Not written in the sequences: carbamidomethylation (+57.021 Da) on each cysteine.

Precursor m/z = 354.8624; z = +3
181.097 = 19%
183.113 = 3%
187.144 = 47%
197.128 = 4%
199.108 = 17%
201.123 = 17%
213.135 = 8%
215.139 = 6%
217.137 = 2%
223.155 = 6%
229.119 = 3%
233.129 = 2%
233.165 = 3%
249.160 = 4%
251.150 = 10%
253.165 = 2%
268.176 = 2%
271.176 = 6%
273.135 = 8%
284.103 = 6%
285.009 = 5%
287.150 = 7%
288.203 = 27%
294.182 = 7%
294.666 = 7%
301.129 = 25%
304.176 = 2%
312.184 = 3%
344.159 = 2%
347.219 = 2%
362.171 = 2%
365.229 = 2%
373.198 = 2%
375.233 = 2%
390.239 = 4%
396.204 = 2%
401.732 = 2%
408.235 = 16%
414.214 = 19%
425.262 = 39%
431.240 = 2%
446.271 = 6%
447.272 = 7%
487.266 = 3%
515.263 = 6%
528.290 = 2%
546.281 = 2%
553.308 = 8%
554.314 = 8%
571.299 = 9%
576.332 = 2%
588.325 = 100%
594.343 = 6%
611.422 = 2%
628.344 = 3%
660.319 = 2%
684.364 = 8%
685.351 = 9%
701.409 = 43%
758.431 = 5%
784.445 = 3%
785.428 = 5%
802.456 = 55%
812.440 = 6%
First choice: YPTIYHLR (99%)
Calculated mass: 1061.5658 Da
Bond coverage: 5 of 7
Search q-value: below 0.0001
Precursor neutral mass: 1061.565 Da
Order not shown by the fragments: Y1-P2, L7-R8
Assigned peaks: int(PT-H2O) 181.10 | int(TI-CO) 187.14 | int(TI-H2O) 197.13 | int(PT) 199.11 | y3^2+ 213.14 | int(TI) 215.14 | int(HL-CO) 223.16 | a2 233.13 | int(HL) 251.15 | y2-NH3 271.18 | int(YH-CO) 273.14 | y2 288.20 | y4^2+ 294.67 | int(YH) 301.13 | b3-H2O 344.16 | b3 362.17 | y6^2+ 401.73 | y3-NH3 408.24 | int(IYH) 414.21 | y3 425.26 | int(TIYH) 515.26 | y4-NH3 571.30 | y4 588.33 | y5 701.41 | y6-H2O 784.45 | y6-NH3 785.43 | y6 802.46

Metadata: Digested with trypsin. The measurements used Q Exactive as the mass spectrometer and HCD for fragmentation.